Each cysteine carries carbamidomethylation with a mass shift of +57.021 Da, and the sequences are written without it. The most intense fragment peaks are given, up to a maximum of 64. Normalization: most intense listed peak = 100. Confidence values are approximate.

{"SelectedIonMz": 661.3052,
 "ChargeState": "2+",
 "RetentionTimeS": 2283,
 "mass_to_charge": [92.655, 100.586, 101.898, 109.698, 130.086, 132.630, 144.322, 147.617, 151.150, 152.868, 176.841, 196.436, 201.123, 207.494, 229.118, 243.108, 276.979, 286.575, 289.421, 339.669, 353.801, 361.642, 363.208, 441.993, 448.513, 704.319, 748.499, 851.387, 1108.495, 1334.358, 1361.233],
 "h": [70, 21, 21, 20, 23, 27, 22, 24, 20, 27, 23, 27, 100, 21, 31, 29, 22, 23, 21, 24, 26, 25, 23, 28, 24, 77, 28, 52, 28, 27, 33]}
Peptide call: DINQFGEGDQAK
Match confidence: 90%
Modified residues: none | Chemical formula: C55H84N16O22 | Calculated mass: 1320.5946 Da | Mass error: +0.9 ppm | Share of listed intensity explained: 29% | Bonds covered: 3 of 11 | Organism: Sparus aurata
Assigned peaks:
704.319	y7
851.387	y8
229.118	b2
130.086	y1-NH3
201.123	a2

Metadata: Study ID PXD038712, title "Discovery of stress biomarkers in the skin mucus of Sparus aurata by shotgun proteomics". Taxon: Sparus aurata. Experimental condition: material: skin mucus; treatment: hypoxia. Protein cleavage by trypsin. The data come from Q Exactive.